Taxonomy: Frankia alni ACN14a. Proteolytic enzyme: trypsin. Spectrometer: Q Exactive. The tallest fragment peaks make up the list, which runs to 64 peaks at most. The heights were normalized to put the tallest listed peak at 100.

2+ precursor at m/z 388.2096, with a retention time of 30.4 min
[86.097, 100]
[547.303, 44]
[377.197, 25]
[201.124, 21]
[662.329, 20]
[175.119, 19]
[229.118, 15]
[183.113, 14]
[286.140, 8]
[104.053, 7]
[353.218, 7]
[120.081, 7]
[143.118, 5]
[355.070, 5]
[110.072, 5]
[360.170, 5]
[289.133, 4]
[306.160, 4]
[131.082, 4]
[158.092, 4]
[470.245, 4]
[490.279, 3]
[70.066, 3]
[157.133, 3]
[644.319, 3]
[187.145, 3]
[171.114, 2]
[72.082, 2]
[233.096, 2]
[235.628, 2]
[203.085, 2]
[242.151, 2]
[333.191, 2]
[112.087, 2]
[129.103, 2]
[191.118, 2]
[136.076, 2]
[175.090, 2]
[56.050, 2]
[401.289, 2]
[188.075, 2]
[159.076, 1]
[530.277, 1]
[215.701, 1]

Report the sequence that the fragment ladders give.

Precursor (2+) at m/z 388.2096: neutral mass 774.405 Da.

For the y series, read from the C-terminus and start from water plus a proton (19.018):
y1 175.119: +156.101 = R
y2 306.160: +131.041 = M
y3 377.197: +71.037 = A
y4 490.279: +113.082 = L/I
y5 547.303: +57.024 = G
y6 662.329: +115.026 = D
Difference between MH+ and the last y ion: 113.08 = L/I

With a proton (1.007) as the starting point, the b ladder from the N-terminus reads:
b2 229.118: +228.111 = a gap (could be D + L/I, or E + V, or M + P, in either order)
b3 286.140: +57.022 = G

We match the spectrum to LDGIAMR, calculated mass 774.406 Da. Note that the steps do not separate L from I.

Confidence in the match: 99%
Interpreted peaks:
86.097,immonium L/I
104.053,immonium M
112.087,immonium R-NH3
143.118,internal-GI-CO
158.092,y1-NH3
171.114,internal-GI
175.090,internal-AM-CO
175.119,y1
201.124,a2
203.085,internal-AM
229.118,b2
242.151,internal-GIA
286.140,b3
289.133,y2-NH3
306.160,y2
360.170,y3-NH3
377.197,y3
490.279,y4
530.277,y5-NH3
547.303,y5
644.319,y6-H2O
662.329,y6